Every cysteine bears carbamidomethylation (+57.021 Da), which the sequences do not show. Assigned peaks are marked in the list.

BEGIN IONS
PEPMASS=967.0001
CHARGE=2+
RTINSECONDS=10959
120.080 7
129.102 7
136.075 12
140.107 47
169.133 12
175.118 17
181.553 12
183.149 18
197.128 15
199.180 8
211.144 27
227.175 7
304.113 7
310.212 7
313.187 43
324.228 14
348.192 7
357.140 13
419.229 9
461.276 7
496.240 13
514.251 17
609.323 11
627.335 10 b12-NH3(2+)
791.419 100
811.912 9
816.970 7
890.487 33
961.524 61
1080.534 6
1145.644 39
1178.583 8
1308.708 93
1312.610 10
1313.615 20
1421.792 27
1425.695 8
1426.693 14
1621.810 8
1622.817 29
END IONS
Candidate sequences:
  AGKPVICATQMLESMIK[+56.0262] (outside chance)
Observed mass: 1931.986 Da

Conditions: The study's record names Escherichia coli and Homo sapiens. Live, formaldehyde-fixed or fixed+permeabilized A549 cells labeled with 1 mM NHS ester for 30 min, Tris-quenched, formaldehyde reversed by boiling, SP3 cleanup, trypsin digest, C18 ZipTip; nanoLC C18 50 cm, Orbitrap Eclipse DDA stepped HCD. The sample: strain: A549; material: cells; treatment: 4% formaldehyde fixation; dose: 1 mM labeling reagent; time: 30 min labeling; medium: Ham's F-12K with 10% FBS. Protease used: trypsin. Setup: Orbitrap Eclipse, HCD.